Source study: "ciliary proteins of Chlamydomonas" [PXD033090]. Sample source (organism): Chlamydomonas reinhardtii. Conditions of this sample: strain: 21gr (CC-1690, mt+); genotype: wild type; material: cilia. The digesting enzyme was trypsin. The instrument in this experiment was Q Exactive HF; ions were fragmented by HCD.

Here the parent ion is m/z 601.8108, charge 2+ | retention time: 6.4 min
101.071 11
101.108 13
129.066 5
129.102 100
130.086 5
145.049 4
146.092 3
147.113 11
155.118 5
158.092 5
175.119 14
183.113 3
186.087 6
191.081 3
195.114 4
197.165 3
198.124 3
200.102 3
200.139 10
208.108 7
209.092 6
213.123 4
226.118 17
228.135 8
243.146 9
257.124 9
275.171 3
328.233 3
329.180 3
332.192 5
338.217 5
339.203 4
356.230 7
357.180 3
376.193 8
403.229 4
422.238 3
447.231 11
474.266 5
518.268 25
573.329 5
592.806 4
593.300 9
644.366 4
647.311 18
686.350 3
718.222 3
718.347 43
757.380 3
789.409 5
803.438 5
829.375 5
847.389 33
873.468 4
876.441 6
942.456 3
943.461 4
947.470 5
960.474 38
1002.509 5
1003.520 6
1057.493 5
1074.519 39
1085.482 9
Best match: KNLEAEAAGSGR (confidence 0.99)
PTMs: none | Chemical formula: C48H83N17O19 | Calculated monoisotopic mass: 1201.6051 Da | Error: +1.6 ppm | Cleavages seen: 9 of 11 | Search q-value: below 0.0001 | Measured neutral mass: 1201.607 Da | Order taken from the database: G9-G11
Assignments: {"y1": 175.119, "y4": 376.193, "y5": 447.231, "y6": 518.268, "y7": 647.311, "y8": 718.347, "y9": 847.389, "y10": 960.474, "y11": 1074.519, "b2": 243.146, "b3": 356.230, "y1-NH3": 158.092, "y9-H2O": 829.375, "y10-H2O": 942.456, "y11-NH3": 1057.493, "b2-NH3": 226.118, "b3-H2O": 338.217, "b3-NH3": 339.203, "a1": 101.108, "a3": 328.233, "parent-H2O++": 592.806, "parent-NH3++": 593.300, "int(AG-CO)": 101.071, "int(AG)": 129.066, "int(AAG)": 200.102, "int(NL-CO)": 200.139, "int(NL)": 228.135, "int(NLE)": 357.180}